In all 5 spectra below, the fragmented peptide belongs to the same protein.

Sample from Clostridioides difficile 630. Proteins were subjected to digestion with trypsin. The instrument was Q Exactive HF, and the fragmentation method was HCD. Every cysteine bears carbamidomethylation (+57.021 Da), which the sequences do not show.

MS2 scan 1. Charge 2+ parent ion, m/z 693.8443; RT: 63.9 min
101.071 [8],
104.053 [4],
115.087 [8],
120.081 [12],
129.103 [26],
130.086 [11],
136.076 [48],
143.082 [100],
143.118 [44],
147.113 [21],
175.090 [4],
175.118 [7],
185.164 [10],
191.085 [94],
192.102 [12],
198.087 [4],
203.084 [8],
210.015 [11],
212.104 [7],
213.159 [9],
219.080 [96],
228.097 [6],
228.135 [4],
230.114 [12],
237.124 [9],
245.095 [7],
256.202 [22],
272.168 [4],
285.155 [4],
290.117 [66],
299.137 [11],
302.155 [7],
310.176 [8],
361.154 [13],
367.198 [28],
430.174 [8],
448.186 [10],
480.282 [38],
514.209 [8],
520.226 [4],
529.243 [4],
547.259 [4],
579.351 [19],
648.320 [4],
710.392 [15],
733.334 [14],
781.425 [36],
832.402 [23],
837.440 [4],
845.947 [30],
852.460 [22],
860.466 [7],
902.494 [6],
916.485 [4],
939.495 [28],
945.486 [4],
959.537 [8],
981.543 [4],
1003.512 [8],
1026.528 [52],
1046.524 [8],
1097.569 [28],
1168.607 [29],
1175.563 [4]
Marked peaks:
147.113	y1 +K
310.176	y2 +Y
367.198	y3 +G
480.282	y4 +L
579.351	y5 +V
710.392	y6 +M
781.425	y7 +A
852.460	y8 +A
939.495	y9 +S
1026.528	y10 +S
1097.569	y11 +A
1168.607	y12 +A
219.080	b2 +SM
290.117	b3 +A
361.154	b4 +A
448.186	b5 +S
129.103	y1-H2O
130.086	y1-NH3
430.174	b5-H2O
191.085	a2
115.087	internal AA-CO
143.082	internal AA
175.090	internal MA-CO
185.164	internal VL-CO
203.084	internal MA
212.104	internal AAS-H2O
213.159	internal VL
230.114	internal AAS
302.155	internal AMV
104.053	Imm-M
136.076	Imm-Y
Plausible peptides:
1. SMAASSAAMVLGYK [very high]

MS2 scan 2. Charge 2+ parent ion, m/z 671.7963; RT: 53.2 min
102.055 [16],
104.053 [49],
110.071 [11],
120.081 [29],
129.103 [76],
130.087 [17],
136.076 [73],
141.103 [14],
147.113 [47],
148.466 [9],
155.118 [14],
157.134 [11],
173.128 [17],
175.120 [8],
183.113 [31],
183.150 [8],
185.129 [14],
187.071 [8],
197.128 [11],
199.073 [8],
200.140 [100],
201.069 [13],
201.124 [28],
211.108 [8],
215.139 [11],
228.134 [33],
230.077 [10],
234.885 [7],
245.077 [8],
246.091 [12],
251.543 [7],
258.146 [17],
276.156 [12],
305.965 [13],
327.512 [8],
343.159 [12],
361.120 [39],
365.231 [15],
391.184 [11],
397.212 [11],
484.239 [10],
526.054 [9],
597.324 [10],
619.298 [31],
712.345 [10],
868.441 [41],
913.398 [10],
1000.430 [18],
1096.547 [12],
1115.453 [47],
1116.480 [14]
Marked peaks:
147.113	y1 +K
276.156	y2 +E
391.184	y3 +D
619.298	y5 +LD
913.398	y7 +YM
1000.430	y8 +S
1115.453	y9 +D
228.134	b2 +NL
343.159	b3 +D
129.103	y1-H2O
130.087	y1-NH3
258.146	y2-H2O
211.108	b2-NH3
200.140	a2
245.077	internal DE
102.055	Imm-E
104.053	Imm-M
136.076	Imm-Y
Plausible peptides:
1. NLDSYMLDDEK [very high]

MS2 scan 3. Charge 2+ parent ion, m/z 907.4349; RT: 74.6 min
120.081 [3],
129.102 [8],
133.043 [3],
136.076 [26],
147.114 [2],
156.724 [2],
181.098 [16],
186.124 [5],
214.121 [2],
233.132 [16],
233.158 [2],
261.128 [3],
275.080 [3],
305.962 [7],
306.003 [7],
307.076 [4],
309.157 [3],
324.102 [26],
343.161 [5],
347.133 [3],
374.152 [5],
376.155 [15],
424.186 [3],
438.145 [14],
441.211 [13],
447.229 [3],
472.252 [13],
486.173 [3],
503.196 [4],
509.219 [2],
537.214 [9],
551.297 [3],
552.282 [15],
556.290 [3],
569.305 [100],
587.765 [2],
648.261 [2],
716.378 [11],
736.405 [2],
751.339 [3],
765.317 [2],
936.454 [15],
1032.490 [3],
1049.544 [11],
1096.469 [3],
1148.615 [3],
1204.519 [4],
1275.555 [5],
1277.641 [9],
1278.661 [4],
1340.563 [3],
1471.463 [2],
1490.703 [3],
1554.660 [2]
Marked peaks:
147.114	y1 +K
472.252	y4 +PNN
569.305	y5 +P
716.378	y6 +F
936.454	y8 +GY
1049.544	y9 +L
1148.615	y10 +V
1277.641	y11 +E
324.102	b2 +YC
438.145	b3 +N
537.214	b4 +V
765.317	b6 +EV
129.102	y1-H2O
552.282	y5-NH3
509.219	a4
186.124	internal NV-CO
214.121	internal NV
275.080	internal CN
309.157	internal PPN
343.161	internal NVE
374.152	internal CNV
503.196	internal CNVE
120.081	Imm-F
133.043	Imm-C(cam)
136.076	Imm-Y
Plausible peptides:
1. YCNVEVLGYFPPNNK [very high]

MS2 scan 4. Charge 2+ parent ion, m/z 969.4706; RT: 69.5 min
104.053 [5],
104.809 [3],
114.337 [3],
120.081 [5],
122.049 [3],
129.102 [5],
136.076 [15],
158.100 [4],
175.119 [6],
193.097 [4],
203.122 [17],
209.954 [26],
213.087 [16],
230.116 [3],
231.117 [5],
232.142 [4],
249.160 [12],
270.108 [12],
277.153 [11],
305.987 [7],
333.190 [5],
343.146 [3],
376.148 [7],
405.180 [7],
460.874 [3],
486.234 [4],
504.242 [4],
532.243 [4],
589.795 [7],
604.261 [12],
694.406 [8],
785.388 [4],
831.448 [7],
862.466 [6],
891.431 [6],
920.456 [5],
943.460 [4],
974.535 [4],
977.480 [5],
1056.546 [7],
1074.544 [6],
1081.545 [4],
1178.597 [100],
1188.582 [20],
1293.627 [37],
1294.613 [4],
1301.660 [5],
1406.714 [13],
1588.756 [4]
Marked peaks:
175.119	y1 +R
232.142	y2 +G
333.190	y3 +T
831.448	y7
1081.545	y9 +SY
1178.597	y10 +P
589.795	y10^2
1293.627	y11 +D
1406.714	y12 +I
785.388	y13^2 +Y
891.431	y15^2 +PD
532.243	b5
977.480	y8-NH3
129.102	a2
213.087	internal PD
249.160	internal YI-CO
270.108	internal GPD
277.153	internal YI
376.148	internal PDY
604.261	internal PDYID
120.081	Imm-F
136.076	Imm-Y
Plausible peptides:
1. VGPDYIDPSYHTFITGR [very high]

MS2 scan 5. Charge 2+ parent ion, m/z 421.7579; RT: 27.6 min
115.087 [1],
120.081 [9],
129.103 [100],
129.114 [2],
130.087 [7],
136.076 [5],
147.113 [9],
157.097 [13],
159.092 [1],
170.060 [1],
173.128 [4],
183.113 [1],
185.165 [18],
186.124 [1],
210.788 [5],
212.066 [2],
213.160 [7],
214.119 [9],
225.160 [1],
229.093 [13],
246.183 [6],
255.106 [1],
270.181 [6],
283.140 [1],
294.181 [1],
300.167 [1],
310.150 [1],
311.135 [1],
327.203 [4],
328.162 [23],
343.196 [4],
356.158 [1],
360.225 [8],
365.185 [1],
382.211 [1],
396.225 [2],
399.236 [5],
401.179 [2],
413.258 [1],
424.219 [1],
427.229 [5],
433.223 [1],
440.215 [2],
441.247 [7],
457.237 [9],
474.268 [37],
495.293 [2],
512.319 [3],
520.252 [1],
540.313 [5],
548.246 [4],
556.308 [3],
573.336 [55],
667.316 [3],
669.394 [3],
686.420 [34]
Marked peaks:
147.113	y1 +K
246.183	y2 +V
360.225	y3 +N
474.268	y4 +N
573.336	y5 +V
686.420	y6 +I
157.097	b2 +GV
270.181	b3 +I
130.087	y1-NH3
343.196	y3-NH3
457.237	y4-NH3
556.308	y5-NH3
669.394	y6-NH3
129.103	a2
185.165	internal VI-CO
186.124	internal VN-CO
213.160	internal VI
214.119	internal VN
229.093	internal NN
327.203	internal IVN
328.162	internal VNN
427.229	internal VNNV
441.247	internal IVNN
Plausible peptides:
1. GVIVNNVK [very high]

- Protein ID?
  Cobyrinate a,c-diamide synthase (cobB, Q180T2).

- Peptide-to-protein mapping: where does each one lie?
  VGPDYIDPSYHTFITGR (38-54), NLDSYMLDDEK (58-68), SMAASSAAMVLGYK (123-136), GVIVNNVK (146-153), YCNVEVLGYFPPNNK (168-182).

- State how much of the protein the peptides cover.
  Of 458 residues, they cover 65 (14%).